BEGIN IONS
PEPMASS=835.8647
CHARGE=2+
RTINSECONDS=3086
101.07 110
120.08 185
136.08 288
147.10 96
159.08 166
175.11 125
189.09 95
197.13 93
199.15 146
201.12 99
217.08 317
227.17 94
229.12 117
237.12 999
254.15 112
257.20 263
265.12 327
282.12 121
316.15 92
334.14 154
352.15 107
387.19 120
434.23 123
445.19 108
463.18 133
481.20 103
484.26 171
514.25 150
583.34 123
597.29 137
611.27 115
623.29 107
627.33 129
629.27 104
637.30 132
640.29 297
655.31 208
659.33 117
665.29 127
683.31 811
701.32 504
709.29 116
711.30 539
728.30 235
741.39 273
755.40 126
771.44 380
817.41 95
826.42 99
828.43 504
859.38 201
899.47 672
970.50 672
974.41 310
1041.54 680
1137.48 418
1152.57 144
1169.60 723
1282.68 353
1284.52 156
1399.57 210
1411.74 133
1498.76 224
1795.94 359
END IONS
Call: ASLDFYDFDYTGEK, secure
Modified residues: none; Molecular formula: C77H103N15O27; Monoisotopic mass: 1669.7148 Da; Precursor mass error: +0.0 ppm; Explained intensity: 14%; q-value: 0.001; Measured neutral mass: 1669.715 Da; Stretches of unproven order: A1-L3, F8-D9, T11-K14
Interpreted peaks: 434.23 is y_4 | 597.29 is y_5 | 859.38 is y_7 | 974.41 is y_8 | 1137.48 is y_9 | 1399.57 is y_11 | 387.19 is b_4 | 316.15 is y_3-NH3 | 254.15 is b_3-H2O | 120.08 is immonium F | 136.08 is immonium Y

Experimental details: Enzyme: trypsin.